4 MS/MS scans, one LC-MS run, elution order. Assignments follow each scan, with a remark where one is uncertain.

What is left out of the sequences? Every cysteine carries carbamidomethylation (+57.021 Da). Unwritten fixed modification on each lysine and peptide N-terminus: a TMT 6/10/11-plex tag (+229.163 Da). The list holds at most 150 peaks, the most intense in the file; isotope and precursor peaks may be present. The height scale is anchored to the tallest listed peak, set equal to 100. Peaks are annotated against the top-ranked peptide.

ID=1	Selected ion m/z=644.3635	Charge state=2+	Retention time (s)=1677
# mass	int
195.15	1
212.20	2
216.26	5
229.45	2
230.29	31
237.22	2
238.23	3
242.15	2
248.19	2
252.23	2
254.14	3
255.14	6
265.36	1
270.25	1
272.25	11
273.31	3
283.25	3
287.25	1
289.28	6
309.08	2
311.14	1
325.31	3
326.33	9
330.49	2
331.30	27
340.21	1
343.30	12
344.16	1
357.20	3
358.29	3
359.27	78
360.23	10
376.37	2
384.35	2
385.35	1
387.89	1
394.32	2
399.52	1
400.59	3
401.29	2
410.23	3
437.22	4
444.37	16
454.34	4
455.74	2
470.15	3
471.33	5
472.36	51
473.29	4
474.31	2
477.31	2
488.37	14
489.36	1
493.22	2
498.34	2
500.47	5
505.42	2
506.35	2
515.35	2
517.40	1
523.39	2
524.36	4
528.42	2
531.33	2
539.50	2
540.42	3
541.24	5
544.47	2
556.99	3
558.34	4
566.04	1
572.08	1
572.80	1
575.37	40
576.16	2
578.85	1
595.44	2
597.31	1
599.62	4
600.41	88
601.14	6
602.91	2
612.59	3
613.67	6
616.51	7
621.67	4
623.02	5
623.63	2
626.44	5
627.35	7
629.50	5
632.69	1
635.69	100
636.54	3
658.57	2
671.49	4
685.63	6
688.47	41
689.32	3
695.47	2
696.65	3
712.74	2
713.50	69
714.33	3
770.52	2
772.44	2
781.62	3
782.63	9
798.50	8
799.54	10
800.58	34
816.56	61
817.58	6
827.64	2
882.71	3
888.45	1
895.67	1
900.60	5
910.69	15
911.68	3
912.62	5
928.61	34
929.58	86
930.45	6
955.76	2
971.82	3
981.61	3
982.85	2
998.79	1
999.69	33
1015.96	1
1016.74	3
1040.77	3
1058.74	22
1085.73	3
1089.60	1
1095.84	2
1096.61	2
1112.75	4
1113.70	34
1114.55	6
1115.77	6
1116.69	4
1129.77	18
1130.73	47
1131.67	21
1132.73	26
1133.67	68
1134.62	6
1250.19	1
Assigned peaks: 289.28 y2+, 360.23 y3+, 488.37 y4+, 575.37 y5+, 688.47 y6+, 816.56 y7+, 929.58 y8+, 359.27 b1+, 472.36 b2+, 600.41 b3+, 713.50 b4+, 800.58 b5+, 928.61 b6+, 999.69 b7+, 1113.70 b8+, 272.25 y2-NH3+, 343.30 y3-NH3+, 471.33 y4-NH3+, 558.34 y5-NH3+, 671.49 y6-NH3+, 798.50 y7-H2O+, 799.54 y7-NH3+, 912.62 y8-NH3+, 454.34 b2-H2O+, 782.63 b5-H2O+, 910.69 b6-H2O+, 981.61 b7-H2O+, 331.30 a1+, 444.37 a2+, 900.60 a6+, 1085.73 a8+, 635.69 parent-H2O++, 473.29 b2+ iso1, 489.36 y4+ iso1, 689.32 y6+ iso1, 714.33 b4+ iso1, 817.58 y7+ iso1, 930.45 y8+ iso1, 1114.55 b8+ iso1
Interpretation: EIQLSQANR
Assignment confidence: 99%

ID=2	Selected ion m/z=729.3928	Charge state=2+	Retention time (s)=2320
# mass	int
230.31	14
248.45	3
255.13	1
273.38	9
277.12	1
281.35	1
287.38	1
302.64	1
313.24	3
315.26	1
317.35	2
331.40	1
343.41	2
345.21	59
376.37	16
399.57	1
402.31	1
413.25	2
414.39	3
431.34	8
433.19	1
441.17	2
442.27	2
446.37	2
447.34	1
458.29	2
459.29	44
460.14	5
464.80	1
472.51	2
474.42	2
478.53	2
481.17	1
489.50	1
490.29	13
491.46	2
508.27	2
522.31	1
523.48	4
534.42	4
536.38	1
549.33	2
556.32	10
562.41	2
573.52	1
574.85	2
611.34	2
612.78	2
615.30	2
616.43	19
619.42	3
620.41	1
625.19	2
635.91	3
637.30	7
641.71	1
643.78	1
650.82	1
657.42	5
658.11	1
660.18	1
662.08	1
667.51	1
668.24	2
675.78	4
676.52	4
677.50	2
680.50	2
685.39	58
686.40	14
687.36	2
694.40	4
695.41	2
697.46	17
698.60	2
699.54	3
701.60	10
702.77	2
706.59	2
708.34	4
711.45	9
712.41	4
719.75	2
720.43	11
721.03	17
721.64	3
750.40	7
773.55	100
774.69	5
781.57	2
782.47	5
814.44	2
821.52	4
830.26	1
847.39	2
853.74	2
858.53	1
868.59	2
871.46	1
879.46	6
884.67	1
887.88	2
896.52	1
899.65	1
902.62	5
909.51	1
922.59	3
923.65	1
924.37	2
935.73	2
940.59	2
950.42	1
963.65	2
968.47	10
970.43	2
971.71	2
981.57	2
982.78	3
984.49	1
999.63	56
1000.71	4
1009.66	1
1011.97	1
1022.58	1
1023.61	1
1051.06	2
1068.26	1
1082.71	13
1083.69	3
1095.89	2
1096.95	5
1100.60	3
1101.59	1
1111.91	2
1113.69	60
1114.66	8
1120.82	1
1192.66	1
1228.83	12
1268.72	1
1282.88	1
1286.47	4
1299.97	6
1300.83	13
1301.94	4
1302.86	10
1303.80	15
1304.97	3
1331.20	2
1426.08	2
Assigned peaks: 376.37 y1+, 490.29 y2+, 676.52 y3+, 773.55 y4+, 902.62 y5+, 999.63 y6+, 1113.69 y7+, 345.21 b1+, 459.29 b2+, 556.32 b3+, 685.39 b4+, 782.47 b5+, 968.47 b6+, 1082.71 b7+, 981.57 y6-H2O+, 431.34 a2+, 657.42 a4+, 720.43 parent-H2O++, 460.14 b2+ iso1, 491.46 y2+ iso1, 677.50 y3+ iso1, 686.40 b4+ iso1, 774.69 y4+ iso1, 1000.71 y6+ iso1, 1083.69 b7+ iso1, 1114.66 y7+ iso1
Interpretation: N(deam)NPEPWNK
Assignment confidence: 85%
Runners-up: NN(deam)PEPWNK (prob. 15%)
The doubt is over which residue is modified.

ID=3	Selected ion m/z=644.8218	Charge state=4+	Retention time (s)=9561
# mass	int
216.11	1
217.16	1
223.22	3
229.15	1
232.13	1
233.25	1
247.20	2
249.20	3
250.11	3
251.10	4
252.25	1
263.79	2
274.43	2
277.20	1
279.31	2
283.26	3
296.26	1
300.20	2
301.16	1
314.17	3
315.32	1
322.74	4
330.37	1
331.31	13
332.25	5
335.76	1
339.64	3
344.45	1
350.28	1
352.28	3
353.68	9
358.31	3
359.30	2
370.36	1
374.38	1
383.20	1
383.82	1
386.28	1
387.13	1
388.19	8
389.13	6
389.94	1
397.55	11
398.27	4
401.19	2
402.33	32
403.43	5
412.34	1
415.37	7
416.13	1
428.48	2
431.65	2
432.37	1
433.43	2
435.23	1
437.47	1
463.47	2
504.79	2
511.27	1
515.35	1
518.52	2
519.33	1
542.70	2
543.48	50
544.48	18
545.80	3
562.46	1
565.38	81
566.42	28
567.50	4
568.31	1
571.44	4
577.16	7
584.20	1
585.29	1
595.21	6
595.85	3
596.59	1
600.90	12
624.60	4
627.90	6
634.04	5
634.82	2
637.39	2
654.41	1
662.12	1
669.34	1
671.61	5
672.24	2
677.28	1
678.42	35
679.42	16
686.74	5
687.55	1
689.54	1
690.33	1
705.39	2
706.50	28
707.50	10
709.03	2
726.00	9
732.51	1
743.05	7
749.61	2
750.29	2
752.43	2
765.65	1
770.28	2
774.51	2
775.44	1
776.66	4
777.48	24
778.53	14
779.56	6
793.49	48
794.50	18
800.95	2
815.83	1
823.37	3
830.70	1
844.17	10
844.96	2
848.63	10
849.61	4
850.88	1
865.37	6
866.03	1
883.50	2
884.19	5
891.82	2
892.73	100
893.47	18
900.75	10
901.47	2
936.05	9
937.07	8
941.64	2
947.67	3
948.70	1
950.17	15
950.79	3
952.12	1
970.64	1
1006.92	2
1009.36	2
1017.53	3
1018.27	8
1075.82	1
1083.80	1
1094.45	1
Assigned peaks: 331.31 y3+, 402.33 y4+, 565.38 y5+, 678.42 y6+, 777.48 y7+, 848.63 y8+, 947.67 y9+, 844.17 y15++, 892.73 y16++, 936.05 y17++, 1017.53 y18++, 358.31 b1+, 415.37 b2+, 543.48 b3+, 706.50 b4+, 793.49 b5+, 900.75 b14++, 950.17 b15++, 398.27 b2-NH3+, 403.43 y4+ iso1, 544.48 b3+ iso1, 566.42 y5+ iso1, 679.42 y6+ iso1, 707.50 b4+ iso1, 794.50 b5+ iso1, 849.61 y8+ iso1, 948.70 y9+ iso1
Interpretation: QGQYSPMAIEEQVAVIYAGVR, carrying a calcium ion in place of two protons (+37.947 Da) at an undetermined site
Assignment confidence: 90%

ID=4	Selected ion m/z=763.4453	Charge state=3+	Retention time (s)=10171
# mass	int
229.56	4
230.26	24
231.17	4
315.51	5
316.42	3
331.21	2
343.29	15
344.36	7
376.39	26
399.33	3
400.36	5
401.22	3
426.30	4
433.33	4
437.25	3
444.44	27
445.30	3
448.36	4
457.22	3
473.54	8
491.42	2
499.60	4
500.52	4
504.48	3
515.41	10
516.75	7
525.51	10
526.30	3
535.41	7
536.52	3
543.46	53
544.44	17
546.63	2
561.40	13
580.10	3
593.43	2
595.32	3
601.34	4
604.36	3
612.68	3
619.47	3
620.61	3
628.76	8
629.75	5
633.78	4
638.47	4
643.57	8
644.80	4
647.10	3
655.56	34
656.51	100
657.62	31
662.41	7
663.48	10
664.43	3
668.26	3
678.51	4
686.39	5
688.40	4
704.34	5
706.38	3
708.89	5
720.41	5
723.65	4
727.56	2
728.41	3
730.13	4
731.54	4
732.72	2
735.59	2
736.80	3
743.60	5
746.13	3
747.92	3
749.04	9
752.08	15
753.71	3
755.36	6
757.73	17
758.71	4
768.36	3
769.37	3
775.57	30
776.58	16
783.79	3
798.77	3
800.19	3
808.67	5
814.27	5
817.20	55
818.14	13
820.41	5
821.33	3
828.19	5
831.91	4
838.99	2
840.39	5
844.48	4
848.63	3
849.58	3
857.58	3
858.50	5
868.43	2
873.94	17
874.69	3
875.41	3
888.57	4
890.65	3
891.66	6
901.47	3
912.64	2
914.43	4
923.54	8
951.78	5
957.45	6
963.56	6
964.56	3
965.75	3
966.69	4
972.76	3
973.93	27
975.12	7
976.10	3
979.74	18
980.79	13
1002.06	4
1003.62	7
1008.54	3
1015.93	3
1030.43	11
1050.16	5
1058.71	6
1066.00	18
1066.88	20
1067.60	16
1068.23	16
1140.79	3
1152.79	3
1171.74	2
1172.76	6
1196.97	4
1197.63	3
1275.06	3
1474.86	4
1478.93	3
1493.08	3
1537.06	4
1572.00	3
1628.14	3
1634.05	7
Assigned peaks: none
Interpretation: no peptide assigned

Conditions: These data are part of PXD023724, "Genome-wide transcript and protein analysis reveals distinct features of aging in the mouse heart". The sample derives from Mus musculus. The sample: strain: Diversity Outbred; material: heart; mixed in run: 10 mice of ages 6, 12 and 18 months, both sexes. enzyme=trypsin. Measured on Orbitrap Fusion (CID). Low-resolution MS/MS; allow 0.5 m/z on fragment masses.